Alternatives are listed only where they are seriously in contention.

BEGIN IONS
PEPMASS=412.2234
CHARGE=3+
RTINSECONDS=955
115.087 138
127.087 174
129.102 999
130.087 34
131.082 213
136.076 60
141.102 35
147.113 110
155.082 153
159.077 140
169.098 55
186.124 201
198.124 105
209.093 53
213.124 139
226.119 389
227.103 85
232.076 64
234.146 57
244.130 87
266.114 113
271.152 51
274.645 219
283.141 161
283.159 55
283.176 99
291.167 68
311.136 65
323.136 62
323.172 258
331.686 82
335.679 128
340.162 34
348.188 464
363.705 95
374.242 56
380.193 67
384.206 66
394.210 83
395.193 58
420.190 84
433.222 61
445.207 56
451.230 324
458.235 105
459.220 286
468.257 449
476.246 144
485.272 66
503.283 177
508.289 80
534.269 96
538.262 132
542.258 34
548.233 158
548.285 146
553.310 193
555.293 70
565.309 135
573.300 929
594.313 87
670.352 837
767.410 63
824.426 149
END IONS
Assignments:
y1 +K 147.113
y2 +S 234.146
y3 +G 291.167
y4 +G 348.188
y5 +Q 476.246
y6 +P 573.300
y7 +P 670.352
y7++ 335.679
y8 +P 767.410
y8++ 384.206
y9 +G 824.426
b2 +GK 186.124
b3 +P 283.176
b5 +QG 468.257
b6 +P 565.309
b6++ 283.159
b7++ +P 331.686
y1-H2O 129.102
y1-NH3 130.087
y5-H2O 458.235
y5-NH3 459.220
y6-H2O 555.293
b2-NH3 169.098
b4-NH3 394.210
b5-NH3 451.230
b5-NH3++ 226.119
b6-NH3 548.285
b6-NH3++ 274.645
b7-NH3++ 323.172
GP-CO internal 127.087
GP internal 155.082
PQG internal 283.141
PQGG internal 340.162
PQGP internal 380.193
PPPQGG internal 534.269
Best candidate: GKPQGPPPQGGSK
Assignment confidence: firm
Close rivals: -
Mods: none | Theoretical neutral mass: 1233.6466 Da | Precursor error: +1.4 ppm | Backbone bonds with an ion: 11 of 12 | Order not fixed by the main ion series: G1-K2

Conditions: Species sampled: Homo sapiens. Conditions of this sample: material: stimulated saliva; extract: LysC and trypsin digest; method: nano-LC C18 reversed phase, Q Exactive HF, top12 DDA HCD. Dissociation method: HCD.